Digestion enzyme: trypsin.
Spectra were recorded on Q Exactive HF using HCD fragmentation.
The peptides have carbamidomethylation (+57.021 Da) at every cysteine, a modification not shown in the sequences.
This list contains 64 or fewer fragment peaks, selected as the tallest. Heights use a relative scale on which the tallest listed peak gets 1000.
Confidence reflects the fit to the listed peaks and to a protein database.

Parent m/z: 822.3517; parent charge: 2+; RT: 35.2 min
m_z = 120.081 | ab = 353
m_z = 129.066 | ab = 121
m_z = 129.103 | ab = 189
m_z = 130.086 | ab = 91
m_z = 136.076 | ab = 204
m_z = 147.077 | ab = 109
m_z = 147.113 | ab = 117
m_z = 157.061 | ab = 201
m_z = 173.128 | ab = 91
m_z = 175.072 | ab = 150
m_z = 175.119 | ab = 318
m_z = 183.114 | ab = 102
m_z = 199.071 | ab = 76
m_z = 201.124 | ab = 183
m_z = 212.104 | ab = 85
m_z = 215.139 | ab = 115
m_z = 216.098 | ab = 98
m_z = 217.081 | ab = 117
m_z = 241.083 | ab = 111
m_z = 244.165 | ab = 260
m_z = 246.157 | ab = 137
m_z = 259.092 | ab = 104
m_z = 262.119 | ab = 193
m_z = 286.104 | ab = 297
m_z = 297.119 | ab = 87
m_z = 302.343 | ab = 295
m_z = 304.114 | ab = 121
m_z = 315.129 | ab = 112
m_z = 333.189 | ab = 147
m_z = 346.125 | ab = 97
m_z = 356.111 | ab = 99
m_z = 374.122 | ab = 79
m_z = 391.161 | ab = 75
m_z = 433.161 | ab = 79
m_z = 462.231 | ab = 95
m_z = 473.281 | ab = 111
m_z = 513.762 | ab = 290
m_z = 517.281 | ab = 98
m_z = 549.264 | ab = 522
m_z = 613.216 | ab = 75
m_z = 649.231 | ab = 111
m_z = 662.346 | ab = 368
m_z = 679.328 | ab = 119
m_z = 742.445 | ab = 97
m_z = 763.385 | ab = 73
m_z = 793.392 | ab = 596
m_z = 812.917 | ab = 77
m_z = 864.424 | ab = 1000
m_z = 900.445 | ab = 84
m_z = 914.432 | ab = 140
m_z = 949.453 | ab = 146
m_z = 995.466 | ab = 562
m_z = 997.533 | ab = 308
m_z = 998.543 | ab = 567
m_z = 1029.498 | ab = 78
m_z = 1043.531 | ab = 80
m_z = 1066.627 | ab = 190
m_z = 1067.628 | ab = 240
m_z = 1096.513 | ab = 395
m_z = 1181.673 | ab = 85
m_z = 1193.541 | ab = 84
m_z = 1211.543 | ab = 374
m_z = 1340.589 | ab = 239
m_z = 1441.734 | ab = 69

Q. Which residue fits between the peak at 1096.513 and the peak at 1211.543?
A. The difference is 115.030, which corresponds to aspartate (D), residue mass 115.027.

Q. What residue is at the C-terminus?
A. The residue is arginine (R).

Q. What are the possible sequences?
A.
1. SSEEDTMAMLSESAR	high, 99%

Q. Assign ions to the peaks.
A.
147.077	a2
157.061	b2-H2O
173.128	int(LS-CO)
175.072	b2
175.119	y1
183.114	int(LS-H2O)
199.071	int(SE-H2O)
201.124	int(LS)
217.081	int(SE)
241.083	int(EE-H2O)
246.157	y2
259.092	int(EE)
286.104	b3-H2O
304.114	b3
333.189	y3
346.125	int(SEE)
356.111	int(EED-H2O)
374.122	int(EED)
433.161	b4
462.231	y4
549.264	y5
649.231	b6
662.346	y6
793.392	y7
864.424	y8
995.466	y9
1096.513	y10
1193.541	y11-H2O
1211.543	y11
1340.589	y12

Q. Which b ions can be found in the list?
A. b2, b3, b4 and b6.

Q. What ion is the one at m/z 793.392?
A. The annotation at m/z 793.392 is y7, which stands for the last 7 residues (MLSESAR), charge 1+.

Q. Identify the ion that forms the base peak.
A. m/z 864.424 is due to y8, that is, the last 8 residues (AMLSESAR), charge 1+.